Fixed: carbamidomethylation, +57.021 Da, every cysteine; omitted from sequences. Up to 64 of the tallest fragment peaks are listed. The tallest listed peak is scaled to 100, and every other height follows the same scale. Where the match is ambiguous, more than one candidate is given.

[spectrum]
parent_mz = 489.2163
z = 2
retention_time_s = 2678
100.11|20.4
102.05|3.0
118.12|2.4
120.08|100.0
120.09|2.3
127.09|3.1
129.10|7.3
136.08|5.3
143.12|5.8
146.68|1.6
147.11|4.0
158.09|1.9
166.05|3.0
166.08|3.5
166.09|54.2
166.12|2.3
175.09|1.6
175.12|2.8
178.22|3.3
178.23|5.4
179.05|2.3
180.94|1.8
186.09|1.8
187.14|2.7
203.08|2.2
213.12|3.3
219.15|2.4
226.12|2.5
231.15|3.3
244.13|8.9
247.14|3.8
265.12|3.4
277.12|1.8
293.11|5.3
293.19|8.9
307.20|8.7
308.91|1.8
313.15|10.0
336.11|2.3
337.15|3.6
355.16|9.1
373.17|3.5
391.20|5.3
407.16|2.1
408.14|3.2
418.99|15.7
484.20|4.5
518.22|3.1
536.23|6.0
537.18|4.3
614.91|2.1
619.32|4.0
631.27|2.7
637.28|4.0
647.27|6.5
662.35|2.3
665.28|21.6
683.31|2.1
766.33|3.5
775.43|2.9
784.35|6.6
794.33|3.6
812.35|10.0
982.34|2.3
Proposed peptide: KDEYEFF - fairly high
Mods: none
Formula: C47H60N8O15
Mass error: +0.2 ppm
Explained intensity: 62%
Bonds covered: 5 of 6
Taxon: Homo sapiens
Measured neutral mass: 976.418 Da
Cleavage: one end was not made by the enzyme
Order not shown by the fragments: K1-D2
Explained peaks: [(166.09, "y1"), (313.15, "y2"), (244.13, "b2"), (373.17, "b3"), (536.23, "b4"), (665.28, "b5"), (812.35, "b6"), (226.12, "b2-H2O"), (355.16, "b3-H2O"), (518.22, "b4-H2O"), (647.27, "b5-H2O"), (794.33, "b6-H2O"), (637.28, "a5"), (784.35, "a6"), (265.12, "internal EY-CO"), (277.12, "internal EF"), (293.11, "internal EY"), (408.14, "internal DEY"), (537.18, "internal DEYE"), (102.05, "imm E"), (120.08, "imm F"), (136.08, "imm Y")]

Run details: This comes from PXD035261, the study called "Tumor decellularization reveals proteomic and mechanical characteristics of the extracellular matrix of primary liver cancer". The biological source of the sample is Homo sapiens. The protease here was trypsin. The instrument in this experiment was Orbitrap Fusion Lumos; ions were fragmented by HCD.